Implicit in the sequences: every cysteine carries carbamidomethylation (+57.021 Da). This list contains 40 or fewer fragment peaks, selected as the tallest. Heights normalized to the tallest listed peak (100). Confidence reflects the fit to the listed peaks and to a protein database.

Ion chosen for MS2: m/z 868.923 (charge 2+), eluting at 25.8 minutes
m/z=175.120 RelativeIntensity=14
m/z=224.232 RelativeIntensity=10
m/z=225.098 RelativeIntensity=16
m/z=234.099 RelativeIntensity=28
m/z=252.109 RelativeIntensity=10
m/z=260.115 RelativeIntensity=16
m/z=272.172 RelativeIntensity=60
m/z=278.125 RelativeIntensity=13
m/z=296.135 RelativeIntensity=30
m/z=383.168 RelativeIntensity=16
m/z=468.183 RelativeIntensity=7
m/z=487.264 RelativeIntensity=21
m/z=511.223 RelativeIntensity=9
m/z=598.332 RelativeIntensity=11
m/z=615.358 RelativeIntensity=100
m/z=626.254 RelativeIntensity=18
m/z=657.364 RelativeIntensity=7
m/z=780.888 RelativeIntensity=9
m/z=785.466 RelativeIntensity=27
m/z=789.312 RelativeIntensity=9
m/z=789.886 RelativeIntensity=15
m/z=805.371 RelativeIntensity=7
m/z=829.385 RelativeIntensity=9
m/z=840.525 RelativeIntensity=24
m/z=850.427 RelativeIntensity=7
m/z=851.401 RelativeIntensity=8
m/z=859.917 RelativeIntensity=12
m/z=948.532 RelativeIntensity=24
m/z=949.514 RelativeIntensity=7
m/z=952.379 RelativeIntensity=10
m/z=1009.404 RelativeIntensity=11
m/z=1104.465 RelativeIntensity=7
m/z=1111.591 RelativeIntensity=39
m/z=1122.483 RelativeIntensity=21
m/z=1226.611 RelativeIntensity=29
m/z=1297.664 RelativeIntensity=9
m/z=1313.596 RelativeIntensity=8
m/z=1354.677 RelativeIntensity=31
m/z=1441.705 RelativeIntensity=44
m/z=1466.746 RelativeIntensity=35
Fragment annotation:
615.358,y6
785.466,y8 +GI
948.532,y9 +Y
1111.591,y10 +Y
1226.611,y11 +D
1297.664,y12 +A
1354.677,y13 +G
1441.705,y14 +S
789.886,y15^2 +H
296.135,b3 +GTH
383.168,b4 +S
511.223,b6 +GA
626.254,b7 +D
789.312,b8 +Y
952.379,b9 +Y
1009.404,b10 +G
1122.483,b11 +I
598.332,y6-NH3
780.888,y15-H2O^2
278.125,b3-H2O
1104.465,b11-H2O
859.917,p-H2O^2
225.098,HS internal
Best match: GTHSGADYYGIPASGRK - confident, 99%
Mods: none
Monoisotopic mass: 1735.8278 Da
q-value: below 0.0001
Order taken from the database: G1-T2, P12-K17

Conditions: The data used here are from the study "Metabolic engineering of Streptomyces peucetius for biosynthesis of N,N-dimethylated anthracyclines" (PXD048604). The analysed material came from Streptomyces peucetius subsp. caesius. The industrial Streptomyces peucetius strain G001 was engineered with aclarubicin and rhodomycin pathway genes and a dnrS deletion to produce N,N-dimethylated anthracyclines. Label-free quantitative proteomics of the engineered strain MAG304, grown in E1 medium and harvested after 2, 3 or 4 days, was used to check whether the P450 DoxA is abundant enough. The enzyme used for digestion was trypsin. Data were collected with HCD fragmentation on Q Exactive HF.